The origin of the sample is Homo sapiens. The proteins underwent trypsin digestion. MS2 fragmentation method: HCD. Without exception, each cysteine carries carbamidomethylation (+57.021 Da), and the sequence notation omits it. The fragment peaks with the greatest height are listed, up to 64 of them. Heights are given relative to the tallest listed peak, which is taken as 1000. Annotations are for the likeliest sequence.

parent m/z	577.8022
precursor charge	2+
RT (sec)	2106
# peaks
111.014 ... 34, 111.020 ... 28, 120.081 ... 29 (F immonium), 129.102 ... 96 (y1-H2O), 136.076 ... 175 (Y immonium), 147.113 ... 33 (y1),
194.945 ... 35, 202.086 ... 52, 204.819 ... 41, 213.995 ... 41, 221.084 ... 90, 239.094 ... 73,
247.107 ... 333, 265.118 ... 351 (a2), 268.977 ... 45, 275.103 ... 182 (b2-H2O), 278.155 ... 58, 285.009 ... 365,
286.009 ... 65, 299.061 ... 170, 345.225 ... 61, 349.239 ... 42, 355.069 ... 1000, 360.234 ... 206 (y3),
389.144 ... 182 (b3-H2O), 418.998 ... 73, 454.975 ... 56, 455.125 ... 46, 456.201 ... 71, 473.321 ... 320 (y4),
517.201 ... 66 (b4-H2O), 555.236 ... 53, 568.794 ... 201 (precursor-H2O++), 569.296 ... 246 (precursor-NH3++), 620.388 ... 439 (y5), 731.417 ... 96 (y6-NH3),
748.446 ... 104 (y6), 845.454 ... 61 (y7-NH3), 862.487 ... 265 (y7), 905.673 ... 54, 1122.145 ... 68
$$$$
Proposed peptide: EYNQFLRGK, 0.99
Modified residues: none | Theoretical neutral mass: 1153.5880 Da | Mass error: +1.6 ppm | Protein: Centrosome and spindle pole-associated protein 1 (CSPP1, Q1MSJ5)